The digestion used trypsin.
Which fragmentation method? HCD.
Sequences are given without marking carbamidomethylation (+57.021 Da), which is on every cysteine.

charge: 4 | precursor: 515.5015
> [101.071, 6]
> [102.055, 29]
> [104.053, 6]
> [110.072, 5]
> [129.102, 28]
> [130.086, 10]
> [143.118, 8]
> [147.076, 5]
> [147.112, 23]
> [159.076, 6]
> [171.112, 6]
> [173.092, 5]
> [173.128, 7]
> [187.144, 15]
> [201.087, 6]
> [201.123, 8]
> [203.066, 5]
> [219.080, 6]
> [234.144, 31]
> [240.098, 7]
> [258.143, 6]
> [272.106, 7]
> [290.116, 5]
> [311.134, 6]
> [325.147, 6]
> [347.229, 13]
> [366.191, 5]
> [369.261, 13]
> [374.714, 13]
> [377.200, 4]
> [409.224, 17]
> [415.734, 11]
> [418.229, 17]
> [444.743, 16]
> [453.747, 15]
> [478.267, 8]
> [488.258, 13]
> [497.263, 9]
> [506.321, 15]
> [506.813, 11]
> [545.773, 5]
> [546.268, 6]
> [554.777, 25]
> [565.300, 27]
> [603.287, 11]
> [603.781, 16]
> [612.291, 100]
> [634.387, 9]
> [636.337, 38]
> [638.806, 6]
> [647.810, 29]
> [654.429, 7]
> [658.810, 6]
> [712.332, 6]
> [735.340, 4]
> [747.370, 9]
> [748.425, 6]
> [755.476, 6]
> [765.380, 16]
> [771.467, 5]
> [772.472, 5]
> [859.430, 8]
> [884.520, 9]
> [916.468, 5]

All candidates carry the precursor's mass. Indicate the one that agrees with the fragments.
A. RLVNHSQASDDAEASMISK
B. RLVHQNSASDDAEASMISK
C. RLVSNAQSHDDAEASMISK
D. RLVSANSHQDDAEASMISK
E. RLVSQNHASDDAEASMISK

B, sequence RLVHQNSASDDAEASMISK. Series b and y, matched ions: 15 for A, 18 for B, 13 for C, 13 for D and 15 for E.

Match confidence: 99%
Identified fragments:
101.07  Imm-Q
102.06  Imm-E
104.05  Imm-M
110.07  Imm-H
129.10  y1-H2O
130.09  y1-NH3
147.11  y1
159.08  int. SA
173.09  int. AE-CO
173.13  int. IS-CO
201.09  int. AE
201.12  int. IS
203.07  int. SD
219.08  int. SM
234.14  y2
272.11  int. ASM-H2O
290.12  int. ASM
347.23  y3
369.26  b3
374.71  b6^2
409.22  b7-H2O^2
418.23  b7^2
444.74  b8-H2O^2
453.75  b8^2
478.27  y4
488.26  b9-H2O^2
497.26  b9^2
506.32  b4
545.77  b10-H2O^2
546.27  b10-NH3^2
554.78  b10^2
565.30  y5
603.29  b11-H2O^2
603.78  b11-NH3^2
612.29  b11^2
636.34  y6
638.81  b12-H2O^2
647.81  b12^2
712.33  b13^2
747.37  y7-H2O
748.43  b6
765.38  y7
Further peaks fit a co-eluting peptide: RTVALLTEK, 2+, precursor 515.82. Ions: y3 377.20, b6 654.43, b7 755.48, b8 884.52